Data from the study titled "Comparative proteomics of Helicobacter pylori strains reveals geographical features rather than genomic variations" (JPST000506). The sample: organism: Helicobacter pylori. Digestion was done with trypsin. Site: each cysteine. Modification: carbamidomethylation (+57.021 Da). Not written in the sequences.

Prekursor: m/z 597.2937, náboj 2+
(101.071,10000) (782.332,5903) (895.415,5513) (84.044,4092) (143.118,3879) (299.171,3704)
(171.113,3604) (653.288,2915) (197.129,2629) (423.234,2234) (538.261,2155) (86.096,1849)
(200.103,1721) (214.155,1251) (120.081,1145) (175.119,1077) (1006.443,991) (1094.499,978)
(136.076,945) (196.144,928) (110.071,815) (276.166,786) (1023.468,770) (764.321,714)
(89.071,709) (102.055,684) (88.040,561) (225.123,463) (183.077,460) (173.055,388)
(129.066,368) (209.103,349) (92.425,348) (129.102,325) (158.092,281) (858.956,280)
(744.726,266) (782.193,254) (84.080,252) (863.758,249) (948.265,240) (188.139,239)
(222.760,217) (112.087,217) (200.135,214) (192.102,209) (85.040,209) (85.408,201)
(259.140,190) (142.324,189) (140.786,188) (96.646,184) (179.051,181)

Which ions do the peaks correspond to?
175.119 → y1
276.166 → y2
423.234 → y3
538.261 → y4
653.288 → y5
782.332 → y6
895.415 → y7
1023.468 → y8
171.113 → b2
299.171 → b3
158.092 → y1-NH3
259.140 → y2-NH3
764.321 → y6-H2O
1006.443 → y8-NH3
143.118 → a2
200.103 → int(AQ)
84.044 → immonium E-H2O
86.096 → immonium L/I
88.040 → immonium D
101.071 → immonium Q
102.055 → immonium E
112.087 → immonium R-NH3
120.081 → immonium F

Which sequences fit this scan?
VAQIEDDFTR - 99%

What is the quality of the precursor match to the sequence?
Error in ppm: +0.4 (calculated m/z 597.2935).

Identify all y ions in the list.
y1, y2, y3, y4, y5, y6, y7 and y8.

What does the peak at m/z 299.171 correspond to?
The signal at m/z 299.171 is annotated b3: the first 3 residues (VAQ), charge 1+.

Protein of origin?
Motility protein A (motA, P65410, Helicobacter pylori), residues 100 to 109.